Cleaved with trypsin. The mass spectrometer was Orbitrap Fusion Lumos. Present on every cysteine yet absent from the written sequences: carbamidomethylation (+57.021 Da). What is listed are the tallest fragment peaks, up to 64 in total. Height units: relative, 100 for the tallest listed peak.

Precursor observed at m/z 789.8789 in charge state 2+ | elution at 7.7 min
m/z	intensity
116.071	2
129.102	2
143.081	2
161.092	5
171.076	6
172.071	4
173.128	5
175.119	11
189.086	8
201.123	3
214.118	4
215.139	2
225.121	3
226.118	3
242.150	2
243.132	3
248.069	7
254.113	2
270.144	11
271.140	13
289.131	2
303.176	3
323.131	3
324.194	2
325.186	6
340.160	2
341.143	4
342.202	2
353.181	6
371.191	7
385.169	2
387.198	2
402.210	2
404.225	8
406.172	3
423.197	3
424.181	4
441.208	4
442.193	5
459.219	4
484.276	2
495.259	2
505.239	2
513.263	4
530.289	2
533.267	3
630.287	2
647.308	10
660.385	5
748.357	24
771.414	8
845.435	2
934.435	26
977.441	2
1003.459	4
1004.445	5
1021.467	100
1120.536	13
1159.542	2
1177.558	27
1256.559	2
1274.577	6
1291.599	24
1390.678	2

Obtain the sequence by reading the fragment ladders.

Precursor (2+) at m/z 789.8789: neutral mass 1577.743 Da.

Reading the y ions from the C-terminus, with water plus a proton (19.018) as the start:
y1 175.119: +156.101 = R
y2 303.176: +128.057 = Q
y3 404.225: +101.049 = T
y4 533.267: +129.042 = E
y5 647.308: +114.041 = N
y6 748.357: +101.049 = T
y7 934.435: +186.078 = W
y8 1021.467: +87.032 = S
y9 1120.536: +99.069 = V
y10 1177.558: +57.022 = G
y11 1291.599: +114.041 = N
y12 1390.678: +99.079 = V
Mass difference, last y ion to MH+: 188.07 = a gap, perhaps G + M, or S + T

The b series goes from the N-terminus, and its starting value is a proton (1.007):
b2 189.086: +188.079 = a gap, perhaps G + M, or S + T
b(n) 459.219: +270.133 = a gap, perhaps N + R

So far the sequence reads <188.079>VNGVSWTNETQR, with masses in place of the unread parts.

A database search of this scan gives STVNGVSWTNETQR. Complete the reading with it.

ST weighs 188.080, for the gap of 188.079.
The whole peptide comes to 1577.743 Da, against 1577.743 measured.

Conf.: 0.99
Annotated peaks:
1021.467: y8
1177.558: y10
934.435: y7
748.357: y6
1291.599: y11
271.140: internal VNG
1120.536: y9
270.144: b3-H2O
175.119: y1
647.308: y5
404.225: y3
189.086: b2
1274.577: y11-NH3
171.076: b2-H2O
442.193: b5-NH3
173.128: internal TV-CO
1004.445: y8-NH3
161.092: a2
459.219: b5
172.071: internal NG
441.208: b5-H2O
1003.459: y8-H2O
214.118: internal VN
533.267: y4
303.176: y2
201.123: internal TV
630.287: y5-NH3
1159.542: y10-H2O
387.198: y3-NH3
385.169: b4-NH3
1390.678: y12